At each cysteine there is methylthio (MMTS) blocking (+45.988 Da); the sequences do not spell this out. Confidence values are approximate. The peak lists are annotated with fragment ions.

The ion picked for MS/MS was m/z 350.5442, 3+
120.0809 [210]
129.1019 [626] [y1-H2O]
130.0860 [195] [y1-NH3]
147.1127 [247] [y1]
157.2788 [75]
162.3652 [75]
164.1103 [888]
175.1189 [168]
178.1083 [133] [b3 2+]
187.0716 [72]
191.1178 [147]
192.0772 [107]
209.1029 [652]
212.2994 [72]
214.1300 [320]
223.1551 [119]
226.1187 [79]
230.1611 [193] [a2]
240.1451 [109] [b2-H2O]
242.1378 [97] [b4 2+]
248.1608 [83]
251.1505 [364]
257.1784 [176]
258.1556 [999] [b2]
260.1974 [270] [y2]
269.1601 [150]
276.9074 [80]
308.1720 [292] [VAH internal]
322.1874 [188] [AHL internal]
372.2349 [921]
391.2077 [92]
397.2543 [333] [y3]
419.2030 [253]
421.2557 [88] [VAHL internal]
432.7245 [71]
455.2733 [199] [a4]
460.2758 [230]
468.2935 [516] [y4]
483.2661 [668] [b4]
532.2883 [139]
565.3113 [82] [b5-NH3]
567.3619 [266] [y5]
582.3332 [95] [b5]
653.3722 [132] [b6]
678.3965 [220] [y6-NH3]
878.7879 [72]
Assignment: RTPQVAHLK (prob. 0.99)
PTMs: none
Explained intensity: 51%
Cleavages seen: 7 of 8
Measured neutral mass: 1048.611 Da

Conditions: organism=Marchantia polymorpha. For digestion, trypsin was used. Setup: Orbitrap Exploris 480, HCD.